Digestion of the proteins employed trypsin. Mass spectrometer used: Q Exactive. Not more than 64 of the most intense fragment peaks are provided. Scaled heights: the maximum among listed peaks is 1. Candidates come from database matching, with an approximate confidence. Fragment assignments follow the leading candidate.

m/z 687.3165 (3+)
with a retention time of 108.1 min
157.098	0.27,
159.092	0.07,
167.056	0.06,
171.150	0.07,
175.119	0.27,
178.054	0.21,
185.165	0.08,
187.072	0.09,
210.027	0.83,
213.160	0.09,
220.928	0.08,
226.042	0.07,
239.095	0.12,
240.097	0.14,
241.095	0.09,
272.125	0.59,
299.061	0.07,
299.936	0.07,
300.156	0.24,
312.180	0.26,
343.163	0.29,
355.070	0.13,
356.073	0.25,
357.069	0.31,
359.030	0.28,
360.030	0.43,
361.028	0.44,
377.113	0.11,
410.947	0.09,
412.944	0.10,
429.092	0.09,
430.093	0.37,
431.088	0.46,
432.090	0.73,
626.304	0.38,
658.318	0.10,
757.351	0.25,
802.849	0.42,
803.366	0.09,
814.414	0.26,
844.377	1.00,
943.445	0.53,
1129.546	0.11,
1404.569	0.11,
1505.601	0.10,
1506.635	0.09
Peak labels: 175.119 -> y1; 312.180 -> y2; 626.304 -> y5; 757.351 -> y6; 844.377 -> y7; 943.445 -> y8; 802.849 -> y13++; 157.098 -> b2; 272.125 -> b3; 343.163 -> b4; 185.165 -> int(IV-CO); 187.072 -> int(DA); 213.160 -> int(IV); 300.156 -> int(DAI); 377.113 -> int(TDC[Carbamidomethyl]); 159.092 -> imm W
Candidate peptides:
- GVDAIVTDC[Carbamidomethyl]WVSMGQEHR: 99%
Modifications: carbamidomethylation on C9
Molecular formula: C86H134N26O29S2
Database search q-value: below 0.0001
Residues the ladder does not order: G1-V2, V6-W10, G14-E16